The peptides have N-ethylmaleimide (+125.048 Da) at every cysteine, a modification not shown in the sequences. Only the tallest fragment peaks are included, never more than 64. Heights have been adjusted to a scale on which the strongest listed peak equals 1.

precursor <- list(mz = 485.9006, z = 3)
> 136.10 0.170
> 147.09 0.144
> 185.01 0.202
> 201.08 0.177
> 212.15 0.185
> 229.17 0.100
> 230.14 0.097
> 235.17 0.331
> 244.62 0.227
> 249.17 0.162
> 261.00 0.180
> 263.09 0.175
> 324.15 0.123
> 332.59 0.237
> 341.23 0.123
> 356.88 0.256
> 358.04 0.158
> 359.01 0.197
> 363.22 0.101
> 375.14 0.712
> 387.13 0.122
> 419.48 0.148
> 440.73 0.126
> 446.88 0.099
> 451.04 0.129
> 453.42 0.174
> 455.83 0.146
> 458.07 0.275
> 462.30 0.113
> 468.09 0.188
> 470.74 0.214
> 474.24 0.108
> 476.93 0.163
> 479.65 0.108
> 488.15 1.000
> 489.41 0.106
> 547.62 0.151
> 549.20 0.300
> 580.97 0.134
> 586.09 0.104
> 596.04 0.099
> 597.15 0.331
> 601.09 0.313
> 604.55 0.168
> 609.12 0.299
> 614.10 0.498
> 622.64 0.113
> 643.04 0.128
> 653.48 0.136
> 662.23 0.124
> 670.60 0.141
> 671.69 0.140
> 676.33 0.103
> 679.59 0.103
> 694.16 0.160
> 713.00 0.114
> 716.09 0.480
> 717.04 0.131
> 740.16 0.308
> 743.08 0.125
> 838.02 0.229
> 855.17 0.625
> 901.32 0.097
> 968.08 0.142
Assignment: DNEHLMDLLNNK
Est. probability: 0.99
Also possible: none found
Chemical formula: C60H98N18O22S
Cleavages seen: 9 of 11
Termini: one end was not made by the enzyme
Order not shown by the fragments: D1-N2, H4-L5
Annotation:
| m/z | ion |
|---|---|
| 147.09 | y1 |
| 261.00 | y2 |
| 375.14 | y3 |
| 488.15 | y4 |
| 244.62 | y4²⁺ |
| 601.09 | y5 |
| 716.09 | y6 |
| 549.20 | y9²⁺ |
| 614.10 | y10²⁺ |
| 359.01 | b3 |
| 609.12 | b5 |
| 740.16 | b6 |
| 855.17 | b7 |
| 468.09 | a4 |
| 717.04 | y6+i |

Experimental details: Enzymatic digestion was performed using trypsin. The fragmentation method was HCD, and the measurements were made on Orbitrap Fusion Lumos. Fragment m/z values are accurate only to about 0.5.